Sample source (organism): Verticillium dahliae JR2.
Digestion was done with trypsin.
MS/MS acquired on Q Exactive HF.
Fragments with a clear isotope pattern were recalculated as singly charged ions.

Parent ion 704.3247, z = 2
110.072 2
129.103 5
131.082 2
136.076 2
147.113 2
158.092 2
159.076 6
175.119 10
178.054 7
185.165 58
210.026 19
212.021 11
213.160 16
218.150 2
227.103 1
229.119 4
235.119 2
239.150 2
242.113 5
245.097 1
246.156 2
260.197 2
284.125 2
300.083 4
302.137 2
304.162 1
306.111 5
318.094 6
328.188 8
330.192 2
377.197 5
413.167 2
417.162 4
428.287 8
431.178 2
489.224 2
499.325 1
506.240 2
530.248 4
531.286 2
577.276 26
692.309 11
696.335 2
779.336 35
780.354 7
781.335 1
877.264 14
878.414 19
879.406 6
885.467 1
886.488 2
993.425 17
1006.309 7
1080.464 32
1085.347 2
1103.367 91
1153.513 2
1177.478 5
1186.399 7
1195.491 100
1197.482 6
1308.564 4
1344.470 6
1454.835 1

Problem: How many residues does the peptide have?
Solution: It contains 13 residues.

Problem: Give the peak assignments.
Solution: 175.119 y1 +R, 246.156 y2 +A, 377.197 y3 +M, 506.240 y4 +E, 577.276 y5 +A, 692.309 y6 +D, 779.336 y7 +S, 878.414 y8 +V, 993.425 y9 +D, 1080.464 y10 +S, 1195.491 y11 +D, 1308.564 y12 +I, 213.160 b2 +VI, 328.188 b3 +D, 530.248 b5 +SD, 158.092 y1-NH3, 1177.478 y11-H2O, 185.165 a2, 229.119 internal ID, 284.125 internal SDV-H2O, 300.083 internal DSD-H2O, 302.137 internal SDV, 318.094 internal DSD, 417.162 internal DSDV, 431.178 internal IDSD

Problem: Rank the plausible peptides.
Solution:
  VIDSDVSDAEMAR (prob. 99%)